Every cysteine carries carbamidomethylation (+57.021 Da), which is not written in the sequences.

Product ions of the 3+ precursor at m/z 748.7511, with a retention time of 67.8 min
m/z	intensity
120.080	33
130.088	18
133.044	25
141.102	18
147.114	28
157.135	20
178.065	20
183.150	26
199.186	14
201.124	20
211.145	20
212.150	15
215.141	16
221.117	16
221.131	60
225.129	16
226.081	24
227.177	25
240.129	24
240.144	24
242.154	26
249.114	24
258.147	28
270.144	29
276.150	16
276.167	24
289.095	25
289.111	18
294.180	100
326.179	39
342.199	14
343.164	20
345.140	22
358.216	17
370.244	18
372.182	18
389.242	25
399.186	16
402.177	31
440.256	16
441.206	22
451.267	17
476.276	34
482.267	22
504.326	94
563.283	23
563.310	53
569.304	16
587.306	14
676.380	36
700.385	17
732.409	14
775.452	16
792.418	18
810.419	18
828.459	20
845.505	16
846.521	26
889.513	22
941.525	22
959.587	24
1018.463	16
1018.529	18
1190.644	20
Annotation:
- y1-NH3, 130.088
- y1, 147.114
- b2-NH3, 225.129
- b2, 242.154
- y2-H2O, 258.147
- int. ENV, 343.164
- b3, 370.244
- int. LEE, 372.182
- y3, 389.242
- y4, 476.276
- y5, 563.310
- y11-NH3++, 587.306
- y6, 676.380
- y13-NH3++, 700.385
- y7, 775.452
- b7, 828.459
- y8, 889.513
- b8, 941.525
- y9, 1018.529
- y11, 1190.644
Candidate: IQKLEESLLATENVISSLEK
Est. probability: 0.99
Other possibilities: nothing close
Chemical formula: C98H170N24O35
Precursor error: +2.4 ppm
Bonds covered: 13 of 19
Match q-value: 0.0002
Protein match: Kinesin-like protein KIF15 (Kif15, Q6P9L6)
Species: Mus musculus
Observed mass: 2243.231 Da
Residues whose order the peaks leave open: I1-Q2, L4-S7, A10-T11, L18-E19

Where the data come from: This sample is of Mus musculus origin. The study seeks interaction partners of the testis serine protease PRSS37. GFP immunoprecipitations from testis lysates of PRSS37-EGFP knock-in heterozygous mice (three) were compared with those from pAcr-EGFP transgenic mice (three), which served as negative controls for nonspecific binding to anti-GFP beads. Experimental condition: material: testis; genotype: pAcr-EGFP transgenic; extract: anti-GFP immunoprecipitation. Proteins were cut into peptides with trypsin. Spectra were acquired on TripleTOF 5600.